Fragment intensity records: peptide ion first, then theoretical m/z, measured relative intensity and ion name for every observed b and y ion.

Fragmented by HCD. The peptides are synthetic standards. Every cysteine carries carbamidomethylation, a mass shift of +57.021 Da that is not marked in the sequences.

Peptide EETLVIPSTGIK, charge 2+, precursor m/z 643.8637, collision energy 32
147.113 (5%) "y1", 259.092 (17%) "b2", 260.197 (2%) "y2",
301.679 (1%) "y6^2+", 317.218 (4%) "y3", 360.140 (16%) "b3",
418.266 (5%) "y4", 473.224 (7%) "b4", 505.298 (4%) "y5",
572.293 (4%) "b5", 602.351 (100%) "y6", 715.435 (63%) "y7",
814.503 (42%) "y8", 927.587 (11%) "y9", 1028.635 (12%) "y10"

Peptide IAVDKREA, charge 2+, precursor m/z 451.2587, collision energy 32
185.128 (48%) "b2", 252.150 (3%) "y4^2+", 284.197 (2%) "b3",
309.664 (12%) "y5^2+", 359.198 (51%) "y6^2+", 375.199 (9%) "y3",
394.717 (90%) "y7^2+", 399.224 (2%) "b4", 406.735 (1%) "b7^2+",
503.294 (100%) "y4", 618.321 (83%) "y5", 717.389 (80%) "y6",
788.426 (76%) "y7"

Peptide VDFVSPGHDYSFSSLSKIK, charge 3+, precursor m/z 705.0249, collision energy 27
147.113 (2%) "y1", 215.103 (20%) "b2", 260.197 (3%) "y2",
338.224 (1%) "y6^2+", 362.171 (29%) "b3", 381.740 (2%) "y7^2+",
388.292 (1%) "y3", 455.274 (2%) "y8^2+", 461.239 (5%) "b4",
475.324 (5%) "y4", 548.271 (2%) "b5", 588.408 (3%) "y5",
675.440 (5%) "y6", 706.364 (6%) "y12^2+", 734.875 (7%) "y13^2+",
762.472 (8%) "y7", 783.402 (65%) "y14^2+", 826.918 (100%) "y15^2+",
876.452 (30%) "y16^2+", 909.540 (5%) "y8", 927.439 (2%) "b17^2+",
949.986 (45%) "y17^2+", 996.572 (5%) "y9", 1007.499 (33%) "y18^2+",
1159.636 (5%) "y10", 1204.527 (2%) "b11", 1274.663 (4%) "y11",
1468.743 (1%) "y13", 1652.828 (1%) "y15"

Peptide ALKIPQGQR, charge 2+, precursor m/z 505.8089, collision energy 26
185.128 (3%) "b2", 293.159 (2%) "y5^2+", 313.223 (12%) "b3",
413.748 (20%) "y7^2+", 426.307 (38%) "b4", 470.290 (3%) "y8^2+",
585.310 (100%) "y5", 698.394 (23%) "y6", 826.489 (9%) "y7"

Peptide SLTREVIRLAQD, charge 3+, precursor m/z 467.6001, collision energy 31
134.045 (42%) "y1", 201.123 (18%) "b2", 262.103 (2%) "y2",
458.272 (9%) "b4", 478.288 (31%) "b8^2+", 534.830 (29%) "b9^2+",
550.315 (2%) "y9^2+", 570.348 (82%) "b10^2+", 587.315 (16%) "b5",
600.838 (100%) "y10^2+", 602.326 (7%) "y5", 634.378 (73%) "b11^2+",
657.380 (11%) "y11^2+", 686.383 (11%) "b6", 715.410 (9%) "y6"

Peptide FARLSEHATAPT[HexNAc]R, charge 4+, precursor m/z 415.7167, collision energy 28
175.119 (11%) "y1", 375.214 (3%) "b3", 421.219 (100%) "b7^2+",
456.738 (36%) "b8^2+", 481.251 (4%) "y11^3+", 507.262 (15%) "b9^2+",
542.780 (8%) "b10^2+", 575.330 (5%) "b5", 647.336 (1%) "y4",
704.373 (66%) "b6", 841.432 (9%) "b7"

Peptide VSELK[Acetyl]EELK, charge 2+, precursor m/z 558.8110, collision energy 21
147.113 (22%) "y1", 187.108 (54%) "b2", 260.197 (16%) "y2",
316.150 (25%) "b3", 344.697 (1%) "y5^2+", 389.239 (9%) "y3",
401.239 (12%) "y6^2+", 429.234 (17%) "b4", 465.761 (37%) "y7^2+",
509.277 (52%) "y8^2+", 518.282 (34%) "y4", 599.340 (13%) "b5",
688.388 (67%) "y5", 728.383 (4%) "b6", 801.472 (62%) "y6",
857.425 (11%) "b7", 930.514 (100%) "y7", 970.509 (13%) "b8",
1017.546 (85%) "y8"

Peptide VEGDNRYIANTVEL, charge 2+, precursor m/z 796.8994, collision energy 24
132.102 (4%) "y1", 229.118 (32%) "b2", 261.145 (37%) "y2",
360.213 (13%) "y3", 401.167 (5%) "b4", 461.261 (8%) "y4",
509.751 (4%) "b9^2+", 566.773 (16%) "b10^2+", 575.304 (4%) "y5",
617.297 (100%) "b11^2+", 646.341 (9%) "y6", 666.831 (20%) "b12^2+",
671.311 (5%) "b6", 731.352 (43%) "b13^2+", 759.425 (1%) "y7",
834.374 (9%) "b7", 947.458 (53%) "b8", 1018.495 (35%) "b9",
1132.538 (32%) "b10", 1192.632 (3%) "y10", 1233.586 (41%) "b11",
1332.654 (78%) "b12", 1364.680 (8%) "y12", 1461.697 (4%) "b13"

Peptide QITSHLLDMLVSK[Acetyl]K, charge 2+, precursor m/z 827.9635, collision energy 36
147.113 (27%) "y1", 242.150 (24%) "b2", 317.218 (72%) "y2",
404.250 (100%) "y3", 503.319 (26%) "y4", 567.289 (17%) "b5",
613.352 (6%) "y10^2+", 616.403 (18%) "y5", 680.373 (18%) "b6",
747.443 (22%) "y6", 793.457 (7%) "b7", 862.470 (9%) "y7",
908.484 (20%) "b8", 975.554 (37%) "y8", 1039.524 (24%) "b9",
1088.638 (29%) "y9", 1152.608 (6%) "b10", 1225.697 (15%) "y10",
1312.729 (6%) "y11", 1413.777 (15%) "y12"